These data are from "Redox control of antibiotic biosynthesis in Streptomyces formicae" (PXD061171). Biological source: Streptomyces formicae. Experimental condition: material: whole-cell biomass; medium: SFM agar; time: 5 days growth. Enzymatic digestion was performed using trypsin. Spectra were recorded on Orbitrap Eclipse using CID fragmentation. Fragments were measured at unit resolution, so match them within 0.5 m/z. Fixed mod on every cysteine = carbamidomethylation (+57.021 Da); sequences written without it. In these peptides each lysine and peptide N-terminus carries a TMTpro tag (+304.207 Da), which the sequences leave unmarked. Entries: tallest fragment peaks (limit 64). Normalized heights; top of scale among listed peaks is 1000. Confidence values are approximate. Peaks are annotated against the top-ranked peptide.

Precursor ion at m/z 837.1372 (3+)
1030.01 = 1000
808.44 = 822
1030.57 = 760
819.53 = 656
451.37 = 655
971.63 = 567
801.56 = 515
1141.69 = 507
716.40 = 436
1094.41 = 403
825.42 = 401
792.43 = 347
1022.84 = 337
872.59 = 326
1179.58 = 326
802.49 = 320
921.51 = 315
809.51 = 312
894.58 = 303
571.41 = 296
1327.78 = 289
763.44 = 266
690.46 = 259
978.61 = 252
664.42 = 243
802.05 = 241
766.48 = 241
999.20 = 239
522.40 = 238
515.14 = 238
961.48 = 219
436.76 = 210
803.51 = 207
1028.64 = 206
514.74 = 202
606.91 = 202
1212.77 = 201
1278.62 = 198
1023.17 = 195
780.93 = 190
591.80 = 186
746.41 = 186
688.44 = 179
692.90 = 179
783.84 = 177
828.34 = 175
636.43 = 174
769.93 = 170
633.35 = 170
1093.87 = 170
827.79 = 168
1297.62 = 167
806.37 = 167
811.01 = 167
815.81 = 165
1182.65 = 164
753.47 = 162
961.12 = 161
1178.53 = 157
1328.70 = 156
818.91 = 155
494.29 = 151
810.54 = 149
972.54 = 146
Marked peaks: b19(2+) 1030.01, y5 808.44, y14(2+) 819.53, y1 451.37, b7 971.63, b5 801.56, b9 1141.69, b6 872.59, y6 921.51, y5 13C 809.51, b11 1327.78, y7 978.61, b11(2+) 664.42, b13(2+) 766.48, y2 522.40, b8 1028.64, b10(2+) 606.91, b10 1212.77, y9(2+) 591.80, b4 688.44, b12(2+) 692.90, y3 636.43, y13(2+) 769.93, y10 1297.62, y9 1182.65, b11 13C 1328.70, b7 13C 972.54
Likeliest peptide: NVIGLAVGIADGM(ox)GLGDNAK (secure)
Molecular formula: C96[13C]14H187N25[15N]4O34S
Theoretical neutral mass: 2508.3867 Da
Backbone bonds with an ion: 15 of 19
Neutral mass: 2508.390 Da
Order not shown by the fragments: N1-G4, G16-D17